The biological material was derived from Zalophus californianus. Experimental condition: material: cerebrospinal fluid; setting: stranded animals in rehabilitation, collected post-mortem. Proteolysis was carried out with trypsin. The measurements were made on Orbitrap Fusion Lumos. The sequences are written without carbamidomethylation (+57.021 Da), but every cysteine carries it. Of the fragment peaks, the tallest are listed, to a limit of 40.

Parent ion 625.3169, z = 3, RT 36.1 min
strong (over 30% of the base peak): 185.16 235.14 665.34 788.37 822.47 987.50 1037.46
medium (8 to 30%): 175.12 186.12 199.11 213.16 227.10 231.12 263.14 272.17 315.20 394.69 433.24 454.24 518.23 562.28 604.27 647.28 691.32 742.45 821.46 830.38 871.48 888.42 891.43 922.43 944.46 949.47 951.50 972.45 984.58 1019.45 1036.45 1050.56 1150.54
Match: KHVLYGTMGVPEHSYR
P(correct): 90%
Modifications: none
Formula: C84H128N24O23S
Monoisotopic mass: 1872.9305 Da
Mass error: -0.9 ppm
Intensity explained: 28%
Backbone bonds with an ion: 6 of 15
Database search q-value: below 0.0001
Protein's organism: Zalophus californianus
Measured neutral mass: 1872.929 Da
Order not shown by the fragments: K1-M8, H13-Y15
Peak identities: y1 175.12; y6²⁺ 394.69; y4 562.28; y5 691.32; y6 788.37; y8 944.46; b9 987.50
Looks chimeric with: ARPEPNPEIEGELKPAK/3 at m/z 625.67, with y3 315.20; b4 454.24; b6 665.34; y7 742.45; b8 891.43; y9 984.58